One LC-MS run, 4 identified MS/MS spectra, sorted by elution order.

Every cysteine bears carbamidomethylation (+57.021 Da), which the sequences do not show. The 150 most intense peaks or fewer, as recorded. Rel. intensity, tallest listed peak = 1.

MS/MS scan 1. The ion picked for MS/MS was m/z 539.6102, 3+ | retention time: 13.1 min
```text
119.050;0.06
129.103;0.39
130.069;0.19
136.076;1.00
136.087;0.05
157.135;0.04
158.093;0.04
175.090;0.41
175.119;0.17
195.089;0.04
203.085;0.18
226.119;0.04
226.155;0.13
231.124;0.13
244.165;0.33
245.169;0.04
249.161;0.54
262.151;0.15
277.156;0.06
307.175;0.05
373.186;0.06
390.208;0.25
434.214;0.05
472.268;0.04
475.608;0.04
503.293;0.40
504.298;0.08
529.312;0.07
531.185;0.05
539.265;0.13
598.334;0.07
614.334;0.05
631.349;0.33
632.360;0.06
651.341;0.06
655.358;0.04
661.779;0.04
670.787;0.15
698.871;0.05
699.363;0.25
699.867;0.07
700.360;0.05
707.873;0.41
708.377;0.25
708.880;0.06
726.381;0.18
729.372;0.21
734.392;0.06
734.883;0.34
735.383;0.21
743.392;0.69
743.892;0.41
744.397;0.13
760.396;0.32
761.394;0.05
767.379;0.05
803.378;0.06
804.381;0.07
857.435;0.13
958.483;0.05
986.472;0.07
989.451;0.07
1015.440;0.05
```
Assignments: 175.119 y1, 262.151 y2, 390.208 y3, 503.293 y4, 631.349 y5, 760.396 y6, 707.873 y11(2+), 743.392 y12(2+), 203.085 b2, 472.268 b4, 729.372 b6, 857.435 b7, 986.472 b8, 158.093 y1-17, 373.186 y3-17, 307.175 y5-18(2+), 698.871 y11-18(2+), 699.363 y11-17(2+), 734.392 y12-18(2+), 734.883 y12-17(2+), 175.090 a2, 958.483 a8, 504.298 y4 isotope, 699.867 y11-17(2+) isotope, 708.377 y11(2+) isotope, 708.880 y11(2+) 2nd isotope, 735.383 y12-17(2+) isotope, 743.892 y12(2+) isotope, 744.397 y12(2+) 2nd isotope, 761.394 y6 isotope
ID: MALRQEQEQLQSR
Match confidence: almost certain
Mods: none | Error: -0.8 ppm | Share of listed intensity explained: 57% | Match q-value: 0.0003

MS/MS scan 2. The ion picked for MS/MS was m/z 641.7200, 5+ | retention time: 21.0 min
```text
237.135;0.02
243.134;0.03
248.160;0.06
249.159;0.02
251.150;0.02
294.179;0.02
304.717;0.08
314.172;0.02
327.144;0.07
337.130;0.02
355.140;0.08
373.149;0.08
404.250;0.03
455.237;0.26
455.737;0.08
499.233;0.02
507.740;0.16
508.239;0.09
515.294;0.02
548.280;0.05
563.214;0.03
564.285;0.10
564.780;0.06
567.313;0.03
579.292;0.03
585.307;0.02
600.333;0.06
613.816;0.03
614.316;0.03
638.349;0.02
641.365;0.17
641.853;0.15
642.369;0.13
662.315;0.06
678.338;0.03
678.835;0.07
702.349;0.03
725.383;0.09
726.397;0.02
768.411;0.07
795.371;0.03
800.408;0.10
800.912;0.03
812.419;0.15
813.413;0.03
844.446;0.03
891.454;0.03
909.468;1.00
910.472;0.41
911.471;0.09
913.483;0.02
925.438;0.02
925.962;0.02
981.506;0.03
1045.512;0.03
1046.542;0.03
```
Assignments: 579.292 y5, 795.371 y7, 1045.512 y9, 702.349 y12(2+), 800.408 y14(2+), 507.740 b8(2+), 564.285 b9(2+), 613.816 b10(2+), 678.338 b11(2+), 515.294 y5-64, 844.446 y8-64, 981.506 y9-64, 768.411 y14-64(2+), 499.233 b8-17(2+), 508.239 b8(2+) isotope, 614.316 b10(2+) isotope, 800.912 y14(2+) isotope
ID: RIHYSQNDLVEYSPVTEKHLTDGM[+15.9949]TVR
Match confidence: highly likely
Mods: oxidation on M24 | Error: -1.0 ppm | Share of listed intensity explained: 19% | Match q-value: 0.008
Apparently also in the isolation window: EGWPSSAYGVTK/2 at m/z 641.31, with 248.160 y2, 373.149 b3, 404.250 y4, 567.313 y5, 638.349 y6, 725.383 y7, 812.419 y8, 909.468 y9

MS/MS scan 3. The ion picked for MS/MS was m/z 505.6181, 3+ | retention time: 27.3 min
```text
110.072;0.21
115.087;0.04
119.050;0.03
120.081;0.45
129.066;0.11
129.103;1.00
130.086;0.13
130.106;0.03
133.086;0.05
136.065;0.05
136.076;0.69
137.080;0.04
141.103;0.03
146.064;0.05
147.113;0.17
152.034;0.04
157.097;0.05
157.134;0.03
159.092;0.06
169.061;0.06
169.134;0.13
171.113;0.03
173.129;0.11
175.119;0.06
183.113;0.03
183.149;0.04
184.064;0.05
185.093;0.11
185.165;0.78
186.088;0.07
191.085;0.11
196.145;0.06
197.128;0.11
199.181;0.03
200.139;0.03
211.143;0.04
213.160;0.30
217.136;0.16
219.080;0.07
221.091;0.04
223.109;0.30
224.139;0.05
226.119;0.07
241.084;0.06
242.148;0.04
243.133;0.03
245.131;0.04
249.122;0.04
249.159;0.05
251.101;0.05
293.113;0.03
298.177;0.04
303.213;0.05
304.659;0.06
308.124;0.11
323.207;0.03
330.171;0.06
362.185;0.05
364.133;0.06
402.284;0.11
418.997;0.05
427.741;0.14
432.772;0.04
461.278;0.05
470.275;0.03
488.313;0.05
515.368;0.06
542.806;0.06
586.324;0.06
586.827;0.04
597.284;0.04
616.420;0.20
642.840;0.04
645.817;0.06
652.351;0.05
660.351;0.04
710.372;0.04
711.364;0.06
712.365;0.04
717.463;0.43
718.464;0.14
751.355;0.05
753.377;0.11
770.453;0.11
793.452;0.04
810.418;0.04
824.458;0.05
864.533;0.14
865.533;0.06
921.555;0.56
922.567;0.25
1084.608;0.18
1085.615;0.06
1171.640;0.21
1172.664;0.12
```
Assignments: 147.113 y1, 303.213 y2, 402.284 y3, 515.368 y4, 616.420 y5, 717.463 y6, 864.533 y7, 432.772 y7(2+), 921.555 y8, 461.278 y8(2+), 1084.608 y9, 542.806 y9(2+), 1171.640 y10, 586.324 y10(2+), 213.160 b2, 129.103 y1-18, 130.086 y1-17, 642.840 y11-18(2+), 185.165 a2, 191.085 internal-MS-28, 217.136 internal-LM-28, 219.080 internal-MS, 221.091 internal-YG, 223.109 internal-SY-28, 245.131 internal-LM, 249.122 internal-FT, 251.101 internal-SY, 308.124 internal-SYG, 120.081 immonium F, 136.076 immonium Y, 130.106 y1-18 isotope, 137.080 immonium Y isotope, 586.827 y10(2+) isotope, 718.464 y6 isotope, 865.533 y7 isotope, 922.567 y8 isotope, 1085.615 y9 isotope
ID: VLMSYGFTTIVRK
Match confidence: almost certain
Mods: none | Error: -0.1 ppm | Share of listed intensity explained: 67% | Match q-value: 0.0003

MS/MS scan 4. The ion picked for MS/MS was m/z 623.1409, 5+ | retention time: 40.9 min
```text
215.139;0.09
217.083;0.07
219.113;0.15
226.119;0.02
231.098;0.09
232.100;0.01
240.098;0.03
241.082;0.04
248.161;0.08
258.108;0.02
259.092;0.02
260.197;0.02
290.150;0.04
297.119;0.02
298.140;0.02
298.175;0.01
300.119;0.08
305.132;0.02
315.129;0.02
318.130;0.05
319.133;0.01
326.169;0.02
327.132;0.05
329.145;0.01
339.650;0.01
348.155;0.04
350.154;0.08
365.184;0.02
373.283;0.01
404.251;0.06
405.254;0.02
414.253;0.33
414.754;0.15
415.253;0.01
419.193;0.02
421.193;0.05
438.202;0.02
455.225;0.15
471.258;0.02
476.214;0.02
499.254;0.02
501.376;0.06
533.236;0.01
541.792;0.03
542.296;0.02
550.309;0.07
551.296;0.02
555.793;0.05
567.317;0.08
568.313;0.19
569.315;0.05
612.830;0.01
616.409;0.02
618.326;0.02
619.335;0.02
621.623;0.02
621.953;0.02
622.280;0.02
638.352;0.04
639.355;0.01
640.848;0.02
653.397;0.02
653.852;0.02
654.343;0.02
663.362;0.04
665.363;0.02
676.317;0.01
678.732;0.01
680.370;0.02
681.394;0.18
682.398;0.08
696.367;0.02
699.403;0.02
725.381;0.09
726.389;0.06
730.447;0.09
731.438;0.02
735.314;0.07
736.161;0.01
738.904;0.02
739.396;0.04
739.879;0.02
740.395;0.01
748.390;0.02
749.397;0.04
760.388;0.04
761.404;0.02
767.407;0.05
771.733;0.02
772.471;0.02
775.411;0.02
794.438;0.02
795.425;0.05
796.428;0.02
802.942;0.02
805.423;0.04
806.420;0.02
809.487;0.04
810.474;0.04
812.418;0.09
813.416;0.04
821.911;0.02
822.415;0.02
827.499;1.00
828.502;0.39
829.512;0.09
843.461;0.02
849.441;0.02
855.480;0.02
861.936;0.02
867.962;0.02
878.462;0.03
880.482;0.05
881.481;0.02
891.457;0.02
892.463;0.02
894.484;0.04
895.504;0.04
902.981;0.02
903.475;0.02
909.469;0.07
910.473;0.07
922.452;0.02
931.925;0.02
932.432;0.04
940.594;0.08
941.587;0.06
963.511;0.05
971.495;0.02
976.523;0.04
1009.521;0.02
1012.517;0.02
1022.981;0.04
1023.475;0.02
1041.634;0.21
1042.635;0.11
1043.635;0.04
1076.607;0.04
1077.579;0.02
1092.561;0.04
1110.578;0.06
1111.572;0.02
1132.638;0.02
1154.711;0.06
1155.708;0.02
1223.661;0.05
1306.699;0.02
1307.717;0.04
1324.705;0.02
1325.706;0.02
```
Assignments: 260.197 y2, 373.283 y3, 501.376 y4, 616.409 y5, 730.447 y6, 827.499 y7, 414.253 y7(2+), 940.594 y8, 1041.634 y9, 1154.711 y10, 678.732 y18(3+), 1132.638 y20(2+), 350.154 b3, 421.193 b4, 735.314 b7, 821.911 b15(2+), 809.487 y7-18, 810.474 y7-17, 290.150 internal-AFA, 297.119 internal-EQG-18, 315.129 internal-EQG, 327.132 internal-PND, 329.145 internal-AEQ, 348.155 internal-FAE, 415.253 internal-SLIT, 419.193 internal-AFAE, 455.225 internal-PNDK, 471.258 internal-NDKL, 476.214 internal-FAEQ, 568.313 internal-PNDKL, 681.394 internal-PNDKLL, 414.754 y7(2+) isotope, 569.315 internal-PNDKL isotope, 682.398 internal-PNDKLL isotope, 822.415 b15(2+) isotope, 828.502 y7 isotope, 829.512 y7 2nd isotope, 1042.635 y9 isotope, 1043.635 y9 2nd isotope, 1155.708 y10 isotope
ID: MAFAEQGITELSKHVDSLITIPNDKLLK
Match confidence: highly likely
Mods: none | Error: -0.1 ppm | Share of listed intensity explained: 52% | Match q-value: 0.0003

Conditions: Digestion of the proteins employed trypsin. The instrument in this experiment was Q Exactive; ions were fragmented by HCD.